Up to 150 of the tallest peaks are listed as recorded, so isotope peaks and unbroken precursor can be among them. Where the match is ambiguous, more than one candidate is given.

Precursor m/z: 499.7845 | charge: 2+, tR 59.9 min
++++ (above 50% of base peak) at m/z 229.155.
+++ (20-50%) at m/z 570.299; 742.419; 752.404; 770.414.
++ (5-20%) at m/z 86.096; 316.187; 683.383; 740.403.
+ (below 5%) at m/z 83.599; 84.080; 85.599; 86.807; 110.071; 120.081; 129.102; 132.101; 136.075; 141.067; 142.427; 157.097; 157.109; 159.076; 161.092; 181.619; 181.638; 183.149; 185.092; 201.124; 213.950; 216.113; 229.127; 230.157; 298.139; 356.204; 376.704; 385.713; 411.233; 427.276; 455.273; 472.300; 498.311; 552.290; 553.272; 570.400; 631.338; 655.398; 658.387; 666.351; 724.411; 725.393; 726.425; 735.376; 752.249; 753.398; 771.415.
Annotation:
132.101 → y1 +L
229.155 → y2 +P
316.187 → y3 +S
356.204 → b3 +RQA
455.273 → b4 +V
570.299 → b5 +D
683.383 → b6 +I
770.414 → b7 +S
385.713 → b7^2+
552.290 → b5-H2O
553.272 → b5-NH3
666.351 → b6-NH3
752.404 → b7-H2O
376.704 → b7-H2O^2+
427.276 → a4
742.419 → a7
157.097 → SP-CO internal
185.092 → SP internal
201.124 → IS internal
86.096 → L/I immonium
230.157 → y2 13C
771.415 → b7 13C
Sequence: RQAVDISPL
Confidence: 0.98
Chemical formula: C43H75N13O14
Mass error: -1.2 ppm
Intensity explained: 85%
Residues whose order the peaks leave open: R1-A3

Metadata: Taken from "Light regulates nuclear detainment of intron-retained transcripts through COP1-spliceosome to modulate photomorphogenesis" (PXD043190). Source species: Arabidopsis thaliana. The sample was digested using trypsin. For these measurements the instrument was Orbitrap Fusion and fragmentation was done by HCD.